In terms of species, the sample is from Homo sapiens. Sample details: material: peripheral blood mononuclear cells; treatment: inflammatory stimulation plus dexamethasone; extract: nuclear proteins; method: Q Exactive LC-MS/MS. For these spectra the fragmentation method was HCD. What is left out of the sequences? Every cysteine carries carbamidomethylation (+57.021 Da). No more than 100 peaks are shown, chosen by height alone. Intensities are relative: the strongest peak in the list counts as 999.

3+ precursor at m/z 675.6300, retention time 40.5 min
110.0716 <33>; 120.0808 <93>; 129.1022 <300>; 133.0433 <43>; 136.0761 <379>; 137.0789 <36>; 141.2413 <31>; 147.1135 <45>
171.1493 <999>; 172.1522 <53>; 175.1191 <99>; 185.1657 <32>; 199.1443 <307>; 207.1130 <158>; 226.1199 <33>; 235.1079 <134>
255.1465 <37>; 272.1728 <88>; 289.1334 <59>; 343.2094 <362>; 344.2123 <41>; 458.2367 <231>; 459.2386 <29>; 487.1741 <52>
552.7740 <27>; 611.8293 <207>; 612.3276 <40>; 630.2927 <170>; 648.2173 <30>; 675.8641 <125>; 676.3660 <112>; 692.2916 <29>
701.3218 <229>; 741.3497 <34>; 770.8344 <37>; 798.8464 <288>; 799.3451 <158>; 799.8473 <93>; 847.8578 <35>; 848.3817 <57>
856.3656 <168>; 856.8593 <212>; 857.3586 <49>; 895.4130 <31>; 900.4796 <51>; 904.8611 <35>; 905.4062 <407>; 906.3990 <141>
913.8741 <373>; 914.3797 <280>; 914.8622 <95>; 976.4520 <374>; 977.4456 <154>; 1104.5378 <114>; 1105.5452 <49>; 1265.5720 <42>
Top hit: VVDN(+0.98)GSGMCKAGFAGDDAPR
Probability: 0.99
PTMs: deamidation on N4; Molecular formula: C82H129N25O31S2; Explained intensity: 67%; Cleavages seen: 13 of 19; Protein match: Actin, cytoplasmic 1 (ACTB, P60709); Order not shown by the fragments: G5-C9, G15-D16
Identified fragments: 171.1493 a2, 905.4062 y9, 976.4520 y10, 913.8741 y18++, 343.2094 y3, 199.1443 b2, 798.8464 y16++, 914.3797 y18++ M+1, 458.2367 y4, 701.3218 y7, 630.2927 y6, 856.3656 y17++, 799.3451 y16++ M+1, 1104.5378 y11, 175.1191 y1, 799.8473 y16++ M+2, 120.0808 imm(F), 272.1728 y2, 289.1334 CK internal, 848.3817 y8, 172.1522 a2 M+1, 1105.5452 y11 M+1, 133.0433 imm(C(cam)), 344.2123 y3 M+1, 255.1465 y2-NH3, 904.8611 y18-H2O++, 847.8578 y17-NH3++, 459.2386 y4 M+1, 552.7740 y11++